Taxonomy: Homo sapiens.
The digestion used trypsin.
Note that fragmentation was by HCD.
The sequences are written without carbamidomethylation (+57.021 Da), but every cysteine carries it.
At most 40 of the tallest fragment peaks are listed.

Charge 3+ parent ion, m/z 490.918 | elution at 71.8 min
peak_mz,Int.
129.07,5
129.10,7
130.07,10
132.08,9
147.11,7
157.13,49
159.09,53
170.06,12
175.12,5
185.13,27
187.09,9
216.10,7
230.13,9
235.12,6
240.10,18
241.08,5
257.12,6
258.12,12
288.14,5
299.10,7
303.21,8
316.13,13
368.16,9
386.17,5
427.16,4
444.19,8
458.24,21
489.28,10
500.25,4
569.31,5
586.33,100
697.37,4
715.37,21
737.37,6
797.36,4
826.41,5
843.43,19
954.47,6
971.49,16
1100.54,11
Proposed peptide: LAWEQQEPGERK
Match probability: 0.99
Runners-up: none
PTMs: none
Chemical formula: C64H99N19O21
Calculated mass: 1469.7263 Da
Share of listed intensity explained: 76%
Cleavages seen: 9 of 11
Explained peaks: 586.33 -> y5, 159.09 -> imm(W), 157.13 -> a2, 185.13 -> b2, 715.37 -> y6, 843.43 -> y7, 971.49 -> y8, 316.13 -> int(WE), 258.12 -> int(AW), 1100.54 -> y9, 489.28 -> y4, 368.16 -> int(EQQ-H2O), 230.13 -> int(AW-CO), 303.21 -> y2, 444.19 -> int(WEQ), 129.10 -> y1-H2O, 147.11 -> y1, 257.12 -> int(QQ), 954.47 -> y8-NH3, 386.17 -> int(EQQ), 288.14 -> int(WE-CO), 826.41 -> y7-NH3, 697.37 -> y6-H2O, 500.25 -> b4